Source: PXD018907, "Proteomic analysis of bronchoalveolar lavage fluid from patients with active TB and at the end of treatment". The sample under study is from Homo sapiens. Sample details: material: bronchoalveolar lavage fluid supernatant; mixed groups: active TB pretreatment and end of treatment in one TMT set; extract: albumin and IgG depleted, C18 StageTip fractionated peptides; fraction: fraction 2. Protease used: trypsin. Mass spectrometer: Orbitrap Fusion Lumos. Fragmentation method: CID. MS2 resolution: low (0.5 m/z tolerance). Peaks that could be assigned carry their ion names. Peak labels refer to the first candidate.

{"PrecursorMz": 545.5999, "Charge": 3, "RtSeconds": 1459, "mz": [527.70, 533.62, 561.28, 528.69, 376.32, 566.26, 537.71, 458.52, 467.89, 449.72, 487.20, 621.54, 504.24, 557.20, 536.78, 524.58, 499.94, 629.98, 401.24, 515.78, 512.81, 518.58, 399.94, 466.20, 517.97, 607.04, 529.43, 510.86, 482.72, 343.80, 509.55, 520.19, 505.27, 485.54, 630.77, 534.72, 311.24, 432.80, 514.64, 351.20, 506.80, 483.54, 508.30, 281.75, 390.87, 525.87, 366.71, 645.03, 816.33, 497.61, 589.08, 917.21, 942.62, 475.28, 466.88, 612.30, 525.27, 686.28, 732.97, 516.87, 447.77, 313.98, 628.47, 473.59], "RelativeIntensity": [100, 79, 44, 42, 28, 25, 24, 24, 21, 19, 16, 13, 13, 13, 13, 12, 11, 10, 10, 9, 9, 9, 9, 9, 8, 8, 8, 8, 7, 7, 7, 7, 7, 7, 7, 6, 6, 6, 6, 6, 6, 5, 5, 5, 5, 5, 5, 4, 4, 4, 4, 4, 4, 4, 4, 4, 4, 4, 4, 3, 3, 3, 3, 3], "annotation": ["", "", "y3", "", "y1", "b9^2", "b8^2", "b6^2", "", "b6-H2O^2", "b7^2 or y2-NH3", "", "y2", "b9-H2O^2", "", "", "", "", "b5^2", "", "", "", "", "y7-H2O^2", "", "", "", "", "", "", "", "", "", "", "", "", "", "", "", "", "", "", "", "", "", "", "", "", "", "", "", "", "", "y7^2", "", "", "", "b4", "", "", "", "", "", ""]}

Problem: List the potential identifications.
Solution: [TMT6plex]-HGM[Oxidation]DDDGTGQK[TMT6plex] (prob. 0.98)

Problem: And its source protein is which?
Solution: Gelsolin (GSN, P06396), residues 437 to 447.

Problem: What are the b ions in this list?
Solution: b4, b5, b6, b8 and b9.

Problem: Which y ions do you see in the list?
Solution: y1, y2, y3 and y7.

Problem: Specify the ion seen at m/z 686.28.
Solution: The m/z 686.28 peak is b4, meaning the first 4 residues (HGMD), charge 1+.